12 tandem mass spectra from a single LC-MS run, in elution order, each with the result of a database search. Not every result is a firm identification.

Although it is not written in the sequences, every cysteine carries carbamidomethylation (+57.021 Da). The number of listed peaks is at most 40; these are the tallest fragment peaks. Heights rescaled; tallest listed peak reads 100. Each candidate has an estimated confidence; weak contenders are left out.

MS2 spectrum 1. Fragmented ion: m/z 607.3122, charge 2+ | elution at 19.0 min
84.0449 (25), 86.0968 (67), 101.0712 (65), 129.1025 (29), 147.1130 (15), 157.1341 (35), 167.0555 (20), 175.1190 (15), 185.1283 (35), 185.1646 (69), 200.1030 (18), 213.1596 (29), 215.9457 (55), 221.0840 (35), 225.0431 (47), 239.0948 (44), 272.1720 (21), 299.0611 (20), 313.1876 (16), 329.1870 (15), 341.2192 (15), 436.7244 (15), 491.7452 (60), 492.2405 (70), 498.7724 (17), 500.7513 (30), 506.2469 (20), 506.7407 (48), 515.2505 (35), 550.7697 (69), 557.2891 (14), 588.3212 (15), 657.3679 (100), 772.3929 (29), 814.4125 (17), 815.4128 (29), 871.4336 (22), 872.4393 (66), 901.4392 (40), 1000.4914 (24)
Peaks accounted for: y1 +R = 175.1190, y5 = 657.3679, y5^2+ = 329.1870, y6 +D = 772.3929, y7 +E = 901.4392, y8^2+ +Q = 515.2505, y9^2+ +A = 550.7697, b2 +IA = 185.1283, b3 +Q = 313.1876, y8-H2O^2+ = 506.2469, y8-NH3^2+ = 506.7407, a2 = 157.1341, imm. E-H2O = 84.0449, imm. L/I = 86.0968, imm. Q = 101.0712
Peptide matches:
1. IAQEDPEKQR (99%)

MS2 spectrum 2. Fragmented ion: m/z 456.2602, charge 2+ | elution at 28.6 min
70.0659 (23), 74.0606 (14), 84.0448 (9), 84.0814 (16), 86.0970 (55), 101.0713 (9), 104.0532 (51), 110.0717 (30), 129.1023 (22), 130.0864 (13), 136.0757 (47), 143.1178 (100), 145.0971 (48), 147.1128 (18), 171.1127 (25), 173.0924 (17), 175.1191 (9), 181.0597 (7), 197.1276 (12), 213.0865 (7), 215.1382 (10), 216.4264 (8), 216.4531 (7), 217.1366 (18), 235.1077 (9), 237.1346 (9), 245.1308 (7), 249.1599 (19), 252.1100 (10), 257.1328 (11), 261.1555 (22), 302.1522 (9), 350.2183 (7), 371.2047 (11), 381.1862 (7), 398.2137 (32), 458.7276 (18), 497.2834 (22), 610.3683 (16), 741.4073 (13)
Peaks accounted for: y1 +K = 147.1128, y2 +N = 261.1555, y3 +H = 398.2137, y4 +V = 497.2834, y5 +L = 610.3683, y6 +M = 741.4073, y6^2+ = 371.2047, b2 +GL = 171.1127, b3 +M = 302.1522, y1-H2O = 129.1023, y1-NH3 = 130.0864, y3-NH3 = 381.1862, a2 = 143.1178, int. LM-CO = 217.1366, int. VH = 237.1346, int. LM = 245.1308, int. HN = 252.1100, int. LVH = 350.2183, imm. K-NH3 = 84.0814, imm. L/I = 86.0970, imm. M = 104.0532, imm. H = 110.0717
Peptide matches:
1. GLMLVHNK (99%)

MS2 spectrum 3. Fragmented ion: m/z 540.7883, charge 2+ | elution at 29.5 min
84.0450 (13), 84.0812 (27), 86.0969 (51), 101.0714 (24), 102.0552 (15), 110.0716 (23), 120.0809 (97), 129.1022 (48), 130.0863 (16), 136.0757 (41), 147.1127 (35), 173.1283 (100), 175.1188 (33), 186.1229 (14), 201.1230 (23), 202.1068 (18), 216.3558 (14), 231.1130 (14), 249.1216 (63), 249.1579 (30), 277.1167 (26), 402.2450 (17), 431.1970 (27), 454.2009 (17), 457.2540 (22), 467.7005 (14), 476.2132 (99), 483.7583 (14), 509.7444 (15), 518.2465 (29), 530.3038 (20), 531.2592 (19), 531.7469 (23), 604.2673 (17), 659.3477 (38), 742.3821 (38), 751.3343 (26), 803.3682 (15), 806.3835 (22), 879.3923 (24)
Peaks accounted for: y1 +K = 147.1127, y1-H2O = 129.1022, y1-NH3 = 130.0863, b7-H2O = 803.3682, imm. E-H2O = 84.0450, imm. K-NH3 = 84.0812, imm. L/I = 86.0969, imm. E = 102.0552, imm. Y = 136.0757
Peptide matches:
1. RGVDYETLK (60%)
Probable co-eluting peptide: FEM(+15.99)EQNLR, 2+, precursor 541.75. Ions: y1 = 175.1188, b2 = 277.1167, y3 = 402.2450, y4 = 530.3038, y5 = 659.3477, y6 = 806.3835

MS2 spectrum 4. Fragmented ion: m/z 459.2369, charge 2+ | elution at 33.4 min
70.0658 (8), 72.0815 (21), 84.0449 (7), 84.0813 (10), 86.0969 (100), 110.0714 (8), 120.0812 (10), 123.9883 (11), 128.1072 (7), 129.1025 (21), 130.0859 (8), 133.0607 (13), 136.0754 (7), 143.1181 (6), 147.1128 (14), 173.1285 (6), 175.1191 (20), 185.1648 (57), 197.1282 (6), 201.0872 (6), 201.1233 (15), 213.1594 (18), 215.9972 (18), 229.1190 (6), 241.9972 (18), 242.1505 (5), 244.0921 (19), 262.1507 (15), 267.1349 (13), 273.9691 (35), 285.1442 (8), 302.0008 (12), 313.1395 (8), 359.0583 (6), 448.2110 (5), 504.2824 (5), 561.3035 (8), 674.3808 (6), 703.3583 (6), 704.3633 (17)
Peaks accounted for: y1 +R = 175.1191, y2 +S = 262.1507, y4 +AD = 448.2110, y5 +L = 561.3035, y6 +I = 674.3808, b2 +DQ = 244.0921, imm. Q-NH3 = 84.0449, imm. L/I = 86.0969
Peptide matches:
1. DQILADSR (99%)

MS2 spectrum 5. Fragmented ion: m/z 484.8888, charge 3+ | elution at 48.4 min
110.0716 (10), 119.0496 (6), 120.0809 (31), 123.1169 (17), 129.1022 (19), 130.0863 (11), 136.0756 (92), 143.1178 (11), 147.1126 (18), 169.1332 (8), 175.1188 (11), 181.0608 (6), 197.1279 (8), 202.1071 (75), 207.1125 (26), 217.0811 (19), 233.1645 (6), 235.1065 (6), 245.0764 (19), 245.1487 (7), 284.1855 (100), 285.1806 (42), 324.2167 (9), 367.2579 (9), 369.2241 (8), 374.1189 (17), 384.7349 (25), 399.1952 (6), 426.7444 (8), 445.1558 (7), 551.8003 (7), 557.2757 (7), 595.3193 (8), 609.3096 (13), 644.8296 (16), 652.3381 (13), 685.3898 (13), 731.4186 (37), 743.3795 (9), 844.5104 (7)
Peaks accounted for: y1 +R = 175.1188, y5 = 557.2757, y7 +SV = 743.3795, b2 +DE = 245.0764, a2 = 217.0811, imm. H = 110.0716, imm. F = 120.0809
Peptide matches:
1. DEGGFGFSVTHGSR (90%)

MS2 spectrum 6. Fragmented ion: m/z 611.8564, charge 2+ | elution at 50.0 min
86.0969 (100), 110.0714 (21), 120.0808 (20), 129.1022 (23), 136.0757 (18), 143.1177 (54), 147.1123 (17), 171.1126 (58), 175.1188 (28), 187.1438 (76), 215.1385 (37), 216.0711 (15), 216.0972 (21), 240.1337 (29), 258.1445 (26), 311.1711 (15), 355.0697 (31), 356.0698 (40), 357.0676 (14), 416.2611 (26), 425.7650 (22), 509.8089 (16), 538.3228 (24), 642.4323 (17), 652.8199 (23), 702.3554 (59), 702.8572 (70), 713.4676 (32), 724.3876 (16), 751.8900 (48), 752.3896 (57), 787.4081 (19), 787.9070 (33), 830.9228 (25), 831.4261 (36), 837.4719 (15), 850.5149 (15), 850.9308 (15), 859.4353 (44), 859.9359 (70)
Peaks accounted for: y1 +R = 175.1188, y4 +IAG = 416.2611, y6 +LI = 642.4323, y7 +A = 713.4676, y8 +H = 850.5149, y8^2+ = 425.7650, y10^2+ +PA = 509.8089, y11^2+ +G = 538.3228, imm. L/I = 86.0969, imm. H = 110.0714, imm. F = 120.0808
Peptide matches:
1. FGPAHALIIAGR (99%)

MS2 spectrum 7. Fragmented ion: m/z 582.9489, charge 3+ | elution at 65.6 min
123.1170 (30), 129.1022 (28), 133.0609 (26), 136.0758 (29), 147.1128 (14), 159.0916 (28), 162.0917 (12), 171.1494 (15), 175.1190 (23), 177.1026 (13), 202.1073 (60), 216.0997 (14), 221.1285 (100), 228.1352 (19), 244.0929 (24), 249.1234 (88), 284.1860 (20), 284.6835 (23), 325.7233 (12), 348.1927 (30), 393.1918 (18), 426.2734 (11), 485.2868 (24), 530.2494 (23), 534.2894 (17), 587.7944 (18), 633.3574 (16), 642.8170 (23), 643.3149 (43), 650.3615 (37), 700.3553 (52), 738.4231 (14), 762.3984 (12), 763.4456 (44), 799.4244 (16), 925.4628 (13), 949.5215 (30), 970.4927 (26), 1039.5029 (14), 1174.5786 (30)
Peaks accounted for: y1 +K = 147.1128, y5 = 534.2894, y6 +V = 633.3574, y7 +E = 762.3984, y8 +Y = 925.4628, y9 +N = 1039.5029, b2 +DQ = 244.0929, y1-H2O = 129.1022, a2 = 216.0997, imm. Y = 136.0758
Peptide matches:
1. DQFGFINYEVGDSKK (90%)

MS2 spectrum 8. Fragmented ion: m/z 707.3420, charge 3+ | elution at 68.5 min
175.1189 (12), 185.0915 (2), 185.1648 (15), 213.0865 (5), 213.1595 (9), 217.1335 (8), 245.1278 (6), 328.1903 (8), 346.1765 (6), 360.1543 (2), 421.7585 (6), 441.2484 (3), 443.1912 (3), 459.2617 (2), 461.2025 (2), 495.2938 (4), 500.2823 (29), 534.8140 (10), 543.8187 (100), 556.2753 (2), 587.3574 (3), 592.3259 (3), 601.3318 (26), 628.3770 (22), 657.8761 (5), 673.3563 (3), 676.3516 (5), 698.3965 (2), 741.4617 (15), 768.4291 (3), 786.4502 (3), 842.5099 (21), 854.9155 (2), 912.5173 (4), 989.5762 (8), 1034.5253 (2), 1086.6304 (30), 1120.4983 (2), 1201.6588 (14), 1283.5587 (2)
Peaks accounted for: y9 = 1120.4983, y10 +Y = 1283.5587, y15^2+ = 854.9155
Peptide matches:
1. AGPDAAGIALYSHEDVCVFK (60%)
Probable co-eluting peptide: VLDPFTIKPLDR, 2+, precursor 707.41. Ions: y1 = 175.1189, b2 = 213.1595, y4 = 500.2823, y5 = 628.3770, b6 = 673.3563, y6 = 741.4617, y7 = 842.5099, y8 = 989.5762, y9 = 1086.6304, y10 = 1201.6588

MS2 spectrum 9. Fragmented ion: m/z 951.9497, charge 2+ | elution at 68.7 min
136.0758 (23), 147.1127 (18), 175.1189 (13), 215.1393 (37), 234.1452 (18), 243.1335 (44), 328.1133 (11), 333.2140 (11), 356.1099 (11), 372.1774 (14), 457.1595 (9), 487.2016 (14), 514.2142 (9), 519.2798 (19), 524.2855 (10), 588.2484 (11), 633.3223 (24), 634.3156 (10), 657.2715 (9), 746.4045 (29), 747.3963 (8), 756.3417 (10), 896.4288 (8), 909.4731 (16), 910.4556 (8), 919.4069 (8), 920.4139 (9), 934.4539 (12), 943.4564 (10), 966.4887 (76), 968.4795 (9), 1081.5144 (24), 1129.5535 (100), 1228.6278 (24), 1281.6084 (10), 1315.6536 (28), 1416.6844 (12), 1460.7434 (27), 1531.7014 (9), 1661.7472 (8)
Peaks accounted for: y1 +K = 147.1127, y2 +S = 234.1452, y3 +V = 333.2140, y5 +GE = 519.2798, y6 +N = 633.3223, y7 +L = 746.4045, y8 +Y = 909.4731, y9 +G = 966.4887, y10 +Y = 1129.5535, y11 +V = 1228.6278, y12 +S = 1315.6536, y13 +T = 1416.6844, b2 +LE = 243.1335, b3 +E = 372.1774, b4 +D = 487.2016, b5 +T = 588.2484, b6-H2O = 657.2715, b7-H2O = 756.3417, b8-H2O = 919.4069, a2 = 215.1393, imm. Y = 136.0758, b8-H2O 13C = 920.4139
Peptide matches:
1. LEEDTSVYGYLNGEVSK (99%)

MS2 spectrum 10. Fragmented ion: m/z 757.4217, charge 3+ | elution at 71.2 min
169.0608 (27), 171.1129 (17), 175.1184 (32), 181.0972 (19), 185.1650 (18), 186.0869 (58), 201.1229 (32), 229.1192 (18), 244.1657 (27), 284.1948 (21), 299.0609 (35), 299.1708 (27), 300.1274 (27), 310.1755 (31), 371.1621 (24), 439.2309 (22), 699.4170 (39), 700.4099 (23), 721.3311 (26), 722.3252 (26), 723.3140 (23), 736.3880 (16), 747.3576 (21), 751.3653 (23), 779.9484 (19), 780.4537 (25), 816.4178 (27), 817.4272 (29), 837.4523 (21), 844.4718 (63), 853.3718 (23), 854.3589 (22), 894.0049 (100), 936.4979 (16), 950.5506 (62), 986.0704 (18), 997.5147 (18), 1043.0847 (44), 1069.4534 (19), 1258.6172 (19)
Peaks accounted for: y2 +YK = 310.1755, y13^2+ = 779.9484, y14^2+ +E = 844.4718, y15^2+ +V = 894.0049, y16^2+ +L = 950.5506, y17^2+ +A = 986.0704, y18^2+ +N = 1043.0847, b2 +GQ = 186.0869, b3 +N = 300.1274, b4 +A = 371.1621, b2-NH3 = 169.0608, int. VA = 171.1129, int. VE-CO = 201.1229, int. VE = 229.1192, int. ALV = 284.1948, int. NAL = 299.1708, y13^2+ 13C = 780.4537
Peptide matches:
1. GQNALVELQTQRPVALELYK (90%)

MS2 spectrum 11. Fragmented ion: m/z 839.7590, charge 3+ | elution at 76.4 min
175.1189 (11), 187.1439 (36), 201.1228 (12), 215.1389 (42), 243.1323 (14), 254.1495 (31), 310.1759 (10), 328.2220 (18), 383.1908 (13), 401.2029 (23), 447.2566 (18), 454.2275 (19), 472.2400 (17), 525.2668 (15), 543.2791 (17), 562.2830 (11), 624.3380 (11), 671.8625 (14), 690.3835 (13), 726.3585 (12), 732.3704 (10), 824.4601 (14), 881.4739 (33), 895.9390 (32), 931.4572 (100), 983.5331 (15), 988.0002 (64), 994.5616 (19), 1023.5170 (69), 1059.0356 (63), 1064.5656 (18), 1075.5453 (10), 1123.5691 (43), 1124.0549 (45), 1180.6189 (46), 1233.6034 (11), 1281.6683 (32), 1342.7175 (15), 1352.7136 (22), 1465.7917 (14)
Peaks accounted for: y4 = 447.2566, y5 +D = 562.2830, y6 +K = 690.3835, y16^2+ = 895.9390, y17^2+ +A = 931.4572, y18^2+ +I = 988.0002, y19^2+ +A = 1023.5170, y20^2+ +A = 1059.0356, b4 = 401.2029, b5 +A = 472.2400, b6 +A = 543.2791, b3-H2O = 254.1495, b4-H2O = 383.1908, b5-H2O = 454.2275, b6-H2O = 525.2668, int. SL = 201.1228, int. LE = 243.1323
Peptide matches:
1. ASLEAAIADAEQRGEMAIKDAQTK (90%)
Probable co-eluting peptide: TILATGELGSLTNVYK, 2+, precursor 840.46. Ions: b2 = 215.1389, y2 = 310.1759, b3 = 328.2220, y5 = 624.3380, y8 = 881.4739, y9 = 994.5616, y11 = 1180.6189, y12 = 1281.6683, y13 = 1352.7136, y14 = 1465.7917

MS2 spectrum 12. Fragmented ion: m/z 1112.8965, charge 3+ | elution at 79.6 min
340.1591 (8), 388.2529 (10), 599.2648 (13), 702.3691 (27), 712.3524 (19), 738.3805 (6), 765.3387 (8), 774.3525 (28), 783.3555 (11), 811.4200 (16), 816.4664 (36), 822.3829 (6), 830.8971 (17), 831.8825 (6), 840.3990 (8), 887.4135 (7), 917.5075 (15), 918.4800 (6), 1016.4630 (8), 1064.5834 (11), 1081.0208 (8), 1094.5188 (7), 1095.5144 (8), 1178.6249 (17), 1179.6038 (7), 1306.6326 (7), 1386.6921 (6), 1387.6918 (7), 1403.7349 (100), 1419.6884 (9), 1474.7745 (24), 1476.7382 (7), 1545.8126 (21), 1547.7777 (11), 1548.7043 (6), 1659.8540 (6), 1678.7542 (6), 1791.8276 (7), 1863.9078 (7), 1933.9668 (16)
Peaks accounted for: y3 +LQK = 388.2529, y7 = 816.4664, y8 +T = 917.5075, y9 +F = 1064.5834, y10 +N = 1178.6249, y12 +PQ = 1403.7349, y12^2+ = 702.3691, y13 +A = 1474.7745, y14 +A = 1545.8126, b15^2+ = 783.3555, b19 = 1933.9668, y22-NH3^2+ = 1179.6038, b15-H2O^2+ = 774.3525, b16-H2O^2+ = 830.8971, int. PQN = 340.1591
Peptide matches:
1. KEQGTLTGM(+15.99)NETSATLIAAPQNFTPSMILQK (90%)

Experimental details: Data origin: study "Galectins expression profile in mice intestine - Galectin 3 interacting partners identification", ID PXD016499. Source species: Mus musculus. Sample conditions: strain: C57BL/6; material: jejunum enterocytes. Protease used: trypsin. The fragmentation method was HCD.